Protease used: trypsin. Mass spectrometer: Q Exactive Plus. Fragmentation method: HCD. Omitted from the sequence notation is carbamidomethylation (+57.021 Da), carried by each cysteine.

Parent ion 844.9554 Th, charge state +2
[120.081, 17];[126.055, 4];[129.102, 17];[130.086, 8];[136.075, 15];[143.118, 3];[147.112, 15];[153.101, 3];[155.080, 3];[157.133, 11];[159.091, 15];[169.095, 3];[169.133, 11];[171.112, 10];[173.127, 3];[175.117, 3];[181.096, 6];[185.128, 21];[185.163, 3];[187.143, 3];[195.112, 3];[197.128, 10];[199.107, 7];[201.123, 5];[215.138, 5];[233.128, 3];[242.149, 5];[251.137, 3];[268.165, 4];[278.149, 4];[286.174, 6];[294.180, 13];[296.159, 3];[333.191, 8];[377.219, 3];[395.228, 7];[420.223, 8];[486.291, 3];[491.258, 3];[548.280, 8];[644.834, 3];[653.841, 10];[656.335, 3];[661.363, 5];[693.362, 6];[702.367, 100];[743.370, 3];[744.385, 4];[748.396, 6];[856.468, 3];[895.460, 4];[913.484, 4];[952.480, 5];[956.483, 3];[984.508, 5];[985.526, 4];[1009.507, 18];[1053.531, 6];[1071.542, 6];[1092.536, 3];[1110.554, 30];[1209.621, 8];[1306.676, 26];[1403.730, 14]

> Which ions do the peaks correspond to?
* 147.112 = y1 +K
* 333.191 = y2 +W
* 420.223 = y3 +S
* 491.258 = y4 +A
* 548.280 = y5 +G
* 661.363 = y6 +L
* 748.396 = y7 +S
* 895.460 = y8 +F
* 952.480 = y9 +G
* 1009.507 = y10 +G
* 1110.554 = y11 +T
* 1209.621 = y12 +V
* 1306.676 = y13 +P
* 653.841 = y13++
* 1403.730 = y14 +P
* 702.367 = y14++
* 185.128 = b2 +AL
* 286.174 = b3 +T
* 129.102 = y1-H2O
* 130.086 = y1-NH3
* 1092.536 = y11-H2O
* 644.834 = y13-H2O++
* 693.362 = y14-H2O++
* 744.385 = y15-NH3++
* 268.165 = b3-H2O
* 157.133 = a2
* 143.118 = LG-CO internal
* 169.133 = PV-CO internal
* 171.112 = LG internal
* 173.127 = VT-CO internal
* 181.096 = TP-H2O internal
* 187.143 = LT-CO internal
* 195.112 = PP internal
* 197.128 = PV internal
* 199.107 = TP internal
* 201.123 = VT internal
* 215.138 = LT internal
* 242.149 = LGA internal
* 278.149 = TPP-H2O internal
* 294.180 = PPV internal
* 296.159 = TPP internal
* 395.228 = TPPV internal
* 120.081 = F immonium
* 159.091 = W immonium

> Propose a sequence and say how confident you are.
ALTPPVTGGFSLGASWK
Confidence: 0.99

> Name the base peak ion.
The ion at m/z 702.367 is y14++, corresponding to the last 14 residues (PPVTGGFSLGASWK), charge 2+.

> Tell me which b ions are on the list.
b2 and b3.

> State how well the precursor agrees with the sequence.
Calculated m/z 844.9540 implies an error of +1.7 ppm.